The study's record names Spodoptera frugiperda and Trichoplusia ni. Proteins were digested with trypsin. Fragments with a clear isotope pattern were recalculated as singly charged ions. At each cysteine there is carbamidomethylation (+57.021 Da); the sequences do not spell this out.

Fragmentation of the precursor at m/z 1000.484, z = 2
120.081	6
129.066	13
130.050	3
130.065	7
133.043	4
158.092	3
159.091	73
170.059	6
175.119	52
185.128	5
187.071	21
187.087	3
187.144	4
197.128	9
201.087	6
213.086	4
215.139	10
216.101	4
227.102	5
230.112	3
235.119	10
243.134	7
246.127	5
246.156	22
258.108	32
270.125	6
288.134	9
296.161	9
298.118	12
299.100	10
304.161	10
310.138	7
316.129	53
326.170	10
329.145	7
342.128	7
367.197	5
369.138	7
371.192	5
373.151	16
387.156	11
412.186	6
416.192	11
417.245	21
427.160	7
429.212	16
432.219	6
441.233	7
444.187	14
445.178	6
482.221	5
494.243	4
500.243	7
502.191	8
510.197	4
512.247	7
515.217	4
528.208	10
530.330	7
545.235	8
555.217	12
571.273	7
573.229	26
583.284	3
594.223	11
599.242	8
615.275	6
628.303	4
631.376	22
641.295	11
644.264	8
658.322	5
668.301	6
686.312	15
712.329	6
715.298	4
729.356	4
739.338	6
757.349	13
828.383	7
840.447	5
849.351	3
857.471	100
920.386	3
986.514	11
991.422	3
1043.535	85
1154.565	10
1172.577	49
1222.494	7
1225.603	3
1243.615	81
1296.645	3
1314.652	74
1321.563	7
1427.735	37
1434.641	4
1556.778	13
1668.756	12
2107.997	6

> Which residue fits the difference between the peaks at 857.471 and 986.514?
Between the peaks lies a gap of 129.043, matching glutamate (E), for which the residue mass is 129.043.

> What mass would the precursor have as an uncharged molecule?
The expression (m/z − 1.00728) × 2 evaluates to 1998.953 Da.

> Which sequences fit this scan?
AGEWELAAEGEPETILER (prob. 0.99)

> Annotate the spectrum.
m/z 129.066: b2
m/z 158.092: y1-NH3
m/z 159.091: W immonium
m/z 175.119: y1
m/z 185.128: internal-LA
m/z 187.071: internal-GE
m/z 187.144: internal-TI-CO
m/z 197.128: internal-TI-H2O
m/z 201.087: internal-AE
m/z 215.139: internal-TI
m/z 227.102: internal-EP
m/z 230.112: a3
m/z 243.134: internal-EL
m/z 258.108: b3
m/z 288.134: internal-EW-CO
m/z 298.118: internal-EW-H2O
m/z 304.161: y2
m/z 316.129: internal-EW
m/z 329.145: internal-AAEG
m/z 373.151: internal-GEW
m/z 416.192: a4
m/z 417.245: y3
m/z 429.212: internal-WEL
m/z 441.233: internal-PETI
m/z 444.187: b4
m/z 502.191: internal-GEWE
m/z 530.330: y4
m/z 545.235: a5
m/z 555.217: b5-H2O
m/z 573.229: b5
m/z 631.376: y5
m/z 658.322: a6
m/z 668.301: b6-H2O
m/z 686.312: b6
m/z 729.356: a7
m/z 739.338: b7-H2O
m/z 757.349: b7
m/z 828.383: b8
m/z 840.447: y7-NH3
m/z 857.471: y7
m/z 986.514: y8
m/z 1043.535: y9
m/z 1154.565: y10-H2O
m/z 1172.577: y10
m/z 1225.603: y11-H2O
m/z 1243.615: y11
m/z 1296.645: y12-H2O
m/z 1314.652: y12
m/z 1427.735: y13
m/z 1556.778: y14

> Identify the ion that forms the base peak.
m/z 857.471 represents y7, namely the last 7 residues (PETILER), charge 1+.

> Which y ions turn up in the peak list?
y1, y2, y3, y4, y5, y7, y8, y9, y10, y11, y12, y13 and y14.

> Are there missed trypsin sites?
Missed cleavages: none.

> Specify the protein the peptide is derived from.
Dynactin subunit 2 (LOC118269162, A0A2H1W8L2, Spodoptera frugiperda), residues 81 to 98.